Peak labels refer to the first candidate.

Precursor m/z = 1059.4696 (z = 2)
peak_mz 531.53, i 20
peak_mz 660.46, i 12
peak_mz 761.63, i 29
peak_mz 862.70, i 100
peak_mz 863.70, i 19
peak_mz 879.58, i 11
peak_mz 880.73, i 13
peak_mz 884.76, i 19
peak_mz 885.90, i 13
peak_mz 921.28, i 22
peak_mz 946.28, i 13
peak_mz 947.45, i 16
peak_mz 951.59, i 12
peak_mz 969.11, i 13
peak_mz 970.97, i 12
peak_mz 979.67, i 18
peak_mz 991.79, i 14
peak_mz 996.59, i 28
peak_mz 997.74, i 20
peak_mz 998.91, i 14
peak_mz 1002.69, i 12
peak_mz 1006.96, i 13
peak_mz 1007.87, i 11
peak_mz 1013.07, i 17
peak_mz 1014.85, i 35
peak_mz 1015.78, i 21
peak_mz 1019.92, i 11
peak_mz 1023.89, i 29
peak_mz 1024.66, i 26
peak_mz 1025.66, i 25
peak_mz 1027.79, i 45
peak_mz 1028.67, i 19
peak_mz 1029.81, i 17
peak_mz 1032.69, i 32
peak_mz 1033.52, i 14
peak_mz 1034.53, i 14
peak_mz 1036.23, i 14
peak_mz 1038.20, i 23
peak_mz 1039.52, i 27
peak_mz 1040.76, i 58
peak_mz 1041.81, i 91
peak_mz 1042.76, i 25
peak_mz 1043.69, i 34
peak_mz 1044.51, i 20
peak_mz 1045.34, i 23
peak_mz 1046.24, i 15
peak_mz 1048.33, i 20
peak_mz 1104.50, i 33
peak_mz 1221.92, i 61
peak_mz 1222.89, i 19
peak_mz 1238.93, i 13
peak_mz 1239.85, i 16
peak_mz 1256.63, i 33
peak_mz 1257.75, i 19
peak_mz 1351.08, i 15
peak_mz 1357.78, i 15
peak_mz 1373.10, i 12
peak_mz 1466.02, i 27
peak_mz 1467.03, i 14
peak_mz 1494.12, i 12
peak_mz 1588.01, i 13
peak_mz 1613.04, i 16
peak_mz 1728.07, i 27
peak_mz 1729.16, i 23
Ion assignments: y4 = 531.53, y5 = 660.46, y6 = 761.63, y7 = 862.70, y7 M+1 = 863.70, b7-H2O = 879.58, b7-NH3 = 880.73, y15^2 = 921.28, y16^2 = 1002.69, y9-NH3 = 1041.81, y9-NH3 M+1 = 1042.76, b8-NH3 = 1043.69, b8-NH3 M+1 = 1044.51, y10 = 1221.92, y10 M+1 = 1222.89, b10-NH3 = 1239.85, b10 = 1256.63, b10 M+1 = 1257.75, y11 = 1351.08, b11 = 1357.78, y12 = 1466.02, y12 M+1 = 1467.03, b13 = 1588.01, y13 = 1613.04, y14 = 1728.07, y14 M+1 = 1729.16
Potential peptides:
1. NYIDM[Oxidation]DEYPVTTELQDR | secure
Calculated monoisotopic mass: 2116.9259 Da | Precursor mass error: -0.6 ppm | Matched intensity: 48% | Backbone bonds with an ion: 11 of 16 | Precursor neutral mass: 2116.925 Da | Residues whose order the peaks leave open: Y8-V10, L14-R17

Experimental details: In terms of species, the sample is from Selaginella moellendorffii. Sample conditions: run type: fraction series; material: green tissue; extract: native protein extract, size exclusion chromatography; fraction: SEC fraction 23. Enzyme: trypsin. The instrument used was Orbitrap Fusion Lumos. MS2 resolution: low (0.5 m/z tolerance).